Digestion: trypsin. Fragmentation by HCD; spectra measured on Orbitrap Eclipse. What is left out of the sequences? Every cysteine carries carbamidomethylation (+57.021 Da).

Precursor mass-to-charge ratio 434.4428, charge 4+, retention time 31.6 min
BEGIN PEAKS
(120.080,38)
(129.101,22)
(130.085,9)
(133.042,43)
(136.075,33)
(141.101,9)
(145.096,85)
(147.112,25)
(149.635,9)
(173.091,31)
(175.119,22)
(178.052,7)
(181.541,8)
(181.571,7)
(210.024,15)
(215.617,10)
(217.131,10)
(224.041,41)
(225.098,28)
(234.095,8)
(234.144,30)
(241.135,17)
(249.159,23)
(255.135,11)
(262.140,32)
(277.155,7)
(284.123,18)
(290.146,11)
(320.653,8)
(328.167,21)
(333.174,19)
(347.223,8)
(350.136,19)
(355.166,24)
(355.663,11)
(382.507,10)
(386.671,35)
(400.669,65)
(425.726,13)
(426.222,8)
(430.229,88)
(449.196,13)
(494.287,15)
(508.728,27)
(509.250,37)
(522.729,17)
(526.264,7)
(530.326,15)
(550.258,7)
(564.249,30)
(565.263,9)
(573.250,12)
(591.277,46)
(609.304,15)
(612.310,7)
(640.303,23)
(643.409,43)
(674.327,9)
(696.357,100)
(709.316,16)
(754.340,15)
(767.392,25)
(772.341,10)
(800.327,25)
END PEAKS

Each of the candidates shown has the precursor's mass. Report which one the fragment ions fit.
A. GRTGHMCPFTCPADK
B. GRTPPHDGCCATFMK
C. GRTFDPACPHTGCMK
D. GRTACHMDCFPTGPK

A, that is, GRTGHMCPFTCPADK.

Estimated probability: 0.99
Fragment assignments:
* 120.080 = immonium F
* 129.101 = y1-H2O+
* 130.085 = y1-NH3+
* 133.042 = immonium C(cam)
* 147.112 = y1+
* 215.617 = y4++
* 255.135 = b5++
* 262.140 = y2+
* 284.123 = internal-PAD
* 320.653 = b6++
* 333.174 = y3+
* 355.166 = b4-NH3+
* 382.507 = b10+++
* 400.669 = b7++
* 430.229 = y4+
* 449.196 = b8++
* 509.250 = b5+
* 522.729 = b9++
* 564.249 = b10-H2O++
* 573.250 = b10++
* 640.303 = b6+
* 800.327 = b7+